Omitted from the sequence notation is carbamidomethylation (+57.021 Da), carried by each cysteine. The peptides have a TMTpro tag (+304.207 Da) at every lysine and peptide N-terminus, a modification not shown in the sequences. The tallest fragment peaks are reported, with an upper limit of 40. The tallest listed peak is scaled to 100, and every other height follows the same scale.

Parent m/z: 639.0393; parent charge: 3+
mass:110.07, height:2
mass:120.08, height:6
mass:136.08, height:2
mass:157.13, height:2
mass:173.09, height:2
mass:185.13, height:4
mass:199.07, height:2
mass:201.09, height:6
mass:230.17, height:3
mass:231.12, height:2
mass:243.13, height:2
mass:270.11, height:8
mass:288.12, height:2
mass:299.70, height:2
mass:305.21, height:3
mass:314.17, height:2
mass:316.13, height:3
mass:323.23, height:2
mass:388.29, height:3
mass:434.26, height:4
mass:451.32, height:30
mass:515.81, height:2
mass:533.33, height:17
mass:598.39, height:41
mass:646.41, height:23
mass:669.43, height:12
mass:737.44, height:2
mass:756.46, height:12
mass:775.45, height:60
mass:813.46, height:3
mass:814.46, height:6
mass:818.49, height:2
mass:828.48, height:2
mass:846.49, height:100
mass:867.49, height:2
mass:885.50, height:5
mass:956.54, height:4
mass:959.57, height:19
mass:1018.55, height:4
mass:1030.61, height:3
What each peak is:
451.32: y1 +K
598.39: y2 +F
299.70: y2(2+)
669.43: y3 +A
756.46: y4 +S
885.50: y5 +E
956.54: y6 +A
434.26: b1 +E
533.33: b2 +V
646.41: b3 +I
775.45: b4 +E
846.49: b5 +A
959.57: b6 +I
1030.61: b7 +A
867.49: y5-H2O
828.48: b5-H2O
818.49: a5
157.13: internal AI-CO
173.09: internal EA-CO
185.13: internal AI
201.09: internal EA
243.13: internal IE
270.11: internal AES-H2O
288.12: internal AES
314.17: internal IEA
120.08: immonium F
305.21: intact tag
Best candidate: EVIEAIAESAFK
Confidence: 99%
Other possibilities: none close
PTMs: only the fixed ones
Bond coverage: 11 of 11
From protein: Phosphoinositide phospholipase C (PLCB3, A0A9F5IKQ1)
Residues: 464-475

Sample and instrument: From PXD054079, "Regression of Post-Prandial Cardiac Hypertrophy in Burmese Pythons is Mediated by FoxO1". Biological source: Python bivittatus. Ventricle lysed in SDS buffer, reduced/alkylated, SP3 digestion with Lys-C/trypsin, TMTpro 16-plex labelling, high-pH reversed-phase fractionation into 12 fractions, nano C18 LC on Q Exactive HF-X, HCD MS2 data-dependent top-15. Experimental condition: material: heart ventricle tissue; mixed: pooled feeding timepoints (TMT multiplex). The enzyme used for digestion was trypsin. Run on Q Exactive HF-X. The peak lists were processed by MaxQuant, which moves fragments of known charge to their 1+ m/z.